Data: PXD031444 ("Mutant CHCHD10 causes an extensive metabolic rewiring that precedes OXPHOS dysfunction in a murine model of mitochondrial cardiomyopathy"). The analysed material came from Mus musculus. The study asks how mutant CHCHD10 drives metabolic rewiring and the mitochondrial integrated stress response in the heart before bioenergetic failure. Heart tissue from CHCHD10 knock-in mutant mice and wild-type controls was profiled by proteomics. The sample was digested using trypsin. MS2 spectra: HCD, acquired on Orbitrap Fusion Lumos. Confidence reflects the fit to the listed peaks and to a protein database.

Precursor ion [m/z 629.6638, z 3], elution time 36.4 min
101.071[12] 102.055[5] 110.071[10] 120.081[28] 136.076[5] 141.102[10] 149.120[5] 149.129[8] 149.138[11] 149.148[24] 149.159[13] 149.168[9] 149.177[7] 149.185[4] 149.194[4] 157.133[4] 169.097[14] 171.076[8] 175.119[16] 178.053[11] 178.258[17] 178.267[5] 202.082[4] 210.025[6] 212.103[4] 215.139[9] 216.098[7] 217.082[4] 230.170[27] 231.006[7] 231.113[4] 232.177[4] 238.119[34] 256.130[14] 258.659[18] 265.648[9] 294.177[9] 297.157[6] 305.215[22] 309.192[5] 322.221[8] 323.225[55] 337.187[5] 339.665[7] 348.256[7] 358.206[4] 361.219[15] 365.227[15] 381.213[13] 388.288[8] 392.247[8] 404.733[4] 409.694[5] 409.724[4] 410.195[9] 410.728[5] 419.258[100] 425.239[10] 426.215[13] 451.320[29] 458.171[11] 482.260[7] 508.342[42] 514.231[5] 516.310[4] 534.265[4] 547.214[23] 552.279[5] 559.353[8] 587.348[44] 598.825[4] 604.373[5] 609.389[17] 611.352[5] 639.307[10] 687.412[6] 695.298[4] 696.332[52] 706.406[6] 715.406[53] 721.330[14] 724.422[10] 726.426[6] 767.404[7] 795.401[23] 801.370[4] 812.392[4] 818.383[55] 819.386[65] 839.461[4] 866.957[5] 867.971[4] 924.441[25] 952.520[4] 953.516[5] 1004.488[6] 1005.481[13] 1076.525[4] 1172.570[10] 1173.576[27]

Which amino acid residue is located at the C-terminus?
Arginine, written R.

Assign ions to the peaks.
y1 175.119; y3 361.219; y7 721.330; y8 818.383; y8 2+ 409.694; y10 1004.488; y12 1172.570; b1 419.258; b2 516.310; b3 587.348; b4 715.406; b7-H2O 952.520; a3 559.353; a4 687.412; internal-PGG 212.103; internal-PAS-H2O 238.119; internal-PAS 256.130; internal-PAQ 297.157; internal-PGGMD 458.171; internal-PAQPAS 552.279; immonium Q 101.071; cleaved tag 305.215; b7-H2O isotope 953.516

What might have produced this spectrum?
(tmtpro)-NPAQPASVPGGMDVSR
Match confidence: high

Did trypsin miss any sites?
No missed cleavages.

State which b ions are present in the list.
b1, b2, b3 and b4.

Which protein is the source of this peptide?
Glutamyl-tRNA(Gln) amidotransferase subunit A, mitochondrial (Qrsl1, Q9CZN8), residues 257 to 272.